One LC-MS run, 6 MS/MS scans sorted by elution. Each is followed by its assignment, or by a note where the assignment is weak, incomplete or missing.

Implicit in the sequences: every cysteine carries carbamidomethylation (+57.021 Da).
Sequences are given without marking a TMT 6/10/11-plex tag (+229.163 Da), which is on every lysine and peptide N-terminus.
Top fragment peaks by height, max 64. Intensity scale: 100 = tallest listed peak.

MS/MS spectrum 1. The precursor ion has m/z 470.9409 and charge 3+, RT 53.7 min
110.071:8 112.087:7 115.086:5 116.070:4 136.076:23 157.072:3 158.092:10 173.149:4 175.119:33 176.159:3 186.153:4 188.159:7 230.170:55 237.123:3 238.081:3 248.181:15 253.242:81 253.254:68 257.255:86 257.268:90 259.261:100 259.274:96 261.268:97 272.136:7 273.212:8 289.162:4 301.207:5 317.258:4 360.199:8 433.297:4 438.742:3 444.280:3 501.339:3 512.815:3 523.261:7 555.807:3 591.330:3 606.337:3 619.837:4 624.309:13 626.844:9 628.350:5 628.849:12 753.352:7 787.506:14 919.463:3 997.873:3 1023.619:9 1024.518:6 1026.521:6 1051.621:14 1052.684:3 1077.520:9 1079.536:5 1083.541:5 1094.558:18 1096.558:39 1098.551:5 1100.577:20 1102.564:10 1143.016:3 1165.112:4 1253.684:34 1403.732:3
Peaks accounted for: 112.087 -> immonium R-NH3 | 136.076 -> immonium Y | 158.092 -> y1-NH3 | 175.119 -> y1 | 230.170 -> whole tag | 272.136 -> y2-NH3 | 273.212 -> a1 | 289.162 -> y2 | 301.207 -> b1 | 360.199 -> y3 | 523.261 -> y4 | 555.807 -> y7^2 | 624.309 -> y5 | 753.352 -> y6 | 787.506 -> b3 | 1023.619 -> a5 | 1051.621 -> b5
Best match: AKETYANR
Reliability: 90%
Other contenders: none in contention
Elemental formula: C56[13C]8H105N15[15N]2O18 | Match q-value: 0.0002

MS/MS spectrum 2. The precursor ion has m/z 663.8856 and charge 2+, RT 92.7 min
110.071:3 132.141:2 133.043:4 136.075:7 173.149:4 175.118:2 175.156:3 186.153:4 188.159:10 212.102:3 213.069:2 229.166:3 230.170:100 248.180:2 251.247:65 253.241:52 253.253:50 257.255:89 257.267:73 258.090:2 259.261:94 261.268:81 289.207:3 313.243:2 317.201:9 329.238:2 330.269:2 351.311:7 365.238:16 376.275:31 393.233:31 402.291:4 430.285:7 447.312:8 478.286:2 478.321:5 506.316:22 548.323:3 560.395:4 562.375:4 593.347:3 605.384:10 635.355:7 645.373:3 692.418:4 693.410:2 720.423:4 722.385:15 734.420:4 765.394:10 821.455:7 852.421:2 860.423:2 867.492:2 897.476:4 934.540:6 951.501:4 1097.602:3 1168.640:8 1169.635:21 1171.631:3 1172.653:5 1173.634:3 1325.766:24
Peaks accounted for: 136.075 -> immonium Y | 230.170 -> whole tag | 289.207 -> a1 | 317.201 -> b1 | 376.275 -> y1 | 402.291 -> a2 | 430.285 -> b2 | 562.375 -> y3 | 593.347 -> b3 | 734.420 -> y5 | 765.394 -> b5 | 852.421 -> b6 | 897.476 -> y6 | 951.501 -> b7
Best match: SLYGDSVK
Reliability: 90%
Other contenders: none in contention
Elemental formula: C54[13C]8H101N11[15N]2O18 | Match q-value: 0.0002

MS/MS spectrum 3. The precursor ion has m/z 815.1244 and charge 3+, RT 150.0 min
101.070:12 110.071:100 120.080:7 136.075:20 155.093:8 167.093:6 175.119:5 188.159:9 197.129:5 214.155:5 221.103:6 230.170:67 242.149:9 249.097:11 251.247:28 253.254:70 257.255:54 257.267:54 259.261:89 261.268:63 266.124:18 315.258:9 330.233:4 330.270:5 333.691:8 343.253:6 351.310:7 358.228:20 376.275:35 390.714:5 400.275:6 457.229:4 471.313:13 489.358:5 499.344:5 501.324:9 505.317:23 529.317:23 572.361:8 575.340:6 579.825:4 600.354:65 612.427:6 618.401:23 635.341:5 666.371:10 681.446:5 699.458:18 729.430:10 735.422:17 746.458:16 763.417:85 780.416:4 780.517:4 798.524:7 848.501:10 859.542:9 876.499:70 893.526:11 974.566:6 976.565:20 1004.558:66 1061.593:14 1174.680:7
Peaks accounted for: 101.070 -> immonium Q | 110.071 -> immonium H | 136.075 -> immonium Y | 214.155 -> internal LQ-CO | 230.170 -> whole tag | 242.149 -> internal LQ | 266.124 -> internal QH | 330.233 -> a1 | 358.228 -> b1 | 376.275 -> y1 | 471.313 -> b2 | 505.317 -> y2 | 572.361 -> a3 | 600.354 -> b3 | 618.401 -> y3 | 635.341 -> b8^2 | 729.430 -> y4-NH3 | 735.422 -> a4 | 746.458 -> y4 | 763.417 -> b4 | 848.501 -> a5 | 859.542 -> y5 | 876.499 -> b5 | 974.566 -> y6 | 976.565 -> a6 | 1004.558 -> b6 | 1061.593 -> y7 | 1174.680 -> y8
Best match: QLEYLQHQLSDLQLEK
Reliability: 99%
Other contenders: none in contention
Elemental formula: C104[13C]8H181N25[15N]2O33 | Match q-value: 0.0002

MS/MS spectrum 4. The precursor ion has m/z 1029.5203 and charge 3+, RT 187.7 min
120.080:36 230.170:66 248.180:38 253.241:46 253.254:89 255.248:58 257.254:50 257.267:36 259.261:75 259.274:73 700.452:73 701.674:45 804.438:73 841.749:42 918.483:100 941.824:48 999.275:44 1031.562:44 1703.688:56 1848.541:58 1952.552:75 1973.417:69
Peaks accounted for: 120.080 -> immonium F | 230.170 -> whole tag | 700.452 -> y4 | 804.438 -> b5 | 918.483 -> b6 | 1031.562 -> b7
Best match: LFEANNLLVDESSFTGECMPNLK
Reliability: 60%
Other contenders: other - 40%

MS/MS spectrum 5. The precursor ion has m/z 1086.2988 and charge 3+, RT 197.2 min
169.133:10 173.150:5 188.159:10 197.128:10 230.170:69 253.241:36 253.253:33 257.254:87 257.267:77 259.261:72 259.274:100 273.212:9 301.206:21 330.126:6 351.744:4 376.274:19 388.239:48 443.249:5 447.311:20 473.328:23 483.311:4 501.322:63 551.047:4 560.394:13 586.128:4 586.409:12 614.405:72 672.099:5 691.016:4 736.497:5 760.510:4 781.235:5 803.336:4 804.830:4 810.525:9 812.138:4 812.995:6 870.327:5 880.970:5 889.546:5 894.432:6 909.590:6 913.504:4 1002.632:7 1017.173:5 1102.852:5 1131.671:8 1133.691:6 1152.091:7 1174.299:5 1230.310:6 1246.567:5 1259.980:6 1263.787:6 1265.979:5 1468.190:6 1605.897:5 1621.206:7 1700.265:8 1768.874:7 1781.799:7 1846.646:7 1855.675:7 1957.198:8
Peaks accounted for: 230.170 -> whole tag | 273.212 -> a1 | 301.206 -> b1 | 376.274 -> y1 | 388.239 -> b2 | 443.249 -> internal IESI | 447.311 -> y2 | 473.328 -> a3 | 483.311 -> b3-H2O | 501.322 -> b3 | 560.394 -> y3 | 586.409 -> a4 | 614.405 -> b4 | 760.510 -> y5 | 810.525 -> b6 | 889.546 -> y6 | 909.590 -> b7 | 1002.632 -> y7 | 1131.671 -> y8
Best match: ASLLPVVSQDDKTAEIEIESILAK
Reliability: 99%
Other contenders: none in contention
Elemental formula: C137[13C]12H253N30[15N]3O46 | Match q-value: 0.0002

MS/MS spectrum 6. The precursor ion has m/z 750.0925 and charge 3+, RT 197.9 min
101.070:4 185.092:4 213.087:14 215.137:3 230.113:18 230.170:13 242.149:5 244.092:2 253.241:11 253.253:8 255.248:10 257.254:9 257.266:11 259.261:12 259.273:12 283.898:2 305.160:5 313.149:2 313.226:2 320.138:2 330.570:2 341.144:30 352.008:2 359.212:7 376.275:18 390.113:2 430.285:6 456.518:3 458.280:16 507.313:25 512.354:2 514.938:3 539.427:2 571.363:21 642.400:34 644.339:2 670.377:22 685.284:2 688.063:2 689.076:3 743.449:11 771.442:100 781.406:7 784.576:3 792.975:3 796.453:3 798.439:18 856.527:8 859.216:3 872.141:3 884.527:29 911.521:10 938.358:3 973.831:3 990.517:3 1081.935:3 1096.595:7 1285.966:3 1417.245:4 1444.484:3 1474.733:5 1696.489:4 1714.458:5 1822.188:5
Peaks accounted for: 101.070 -> immonium Q | 185.092 -> internal PD-CO | 213.087 -> internal PD | 230.170 -> whole tag | 242.149 -> internal QI | 244.092 -> internal DQ | 341.144 -> internal PDQ | 359.212 -> b1 | 376.275 -> y1 | 430.285 -> a2 | 458.280 -> b2 | 507.313 -> y2 | 571.363 -> b3 | 642.400 -> b4 | 670.377 -> y3 | 743.449 -> a5 | 771.442 -> b5 | 781.406 -> y4-NH3 | 798.439 -> y4 | 856.527 -> a6 | 884.527 -> b6 | 911.521 -> y5
Best match: EVLAEIPDQIIQYMK
Reliability: 99%
Other contenders: none in contention
Elemental formula: C97[13C]8H172N20[15N]2O29S | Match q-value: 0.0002

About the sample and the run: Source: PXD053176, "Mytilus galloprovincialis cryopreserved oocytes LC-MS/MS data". Biological source: Mytilus galloprovincialis. Recorded for this sample: material: oocytes; multiplexed conditions: seawater control, DMSO 1.5 M, ethylene glycol 1.5 M, each cryoprotectant with flash freezing or monitored slow freezing; fraction: 5. Protein cleavage by trypsin. Spectra were acquired on LTQ Orbitrap Elite.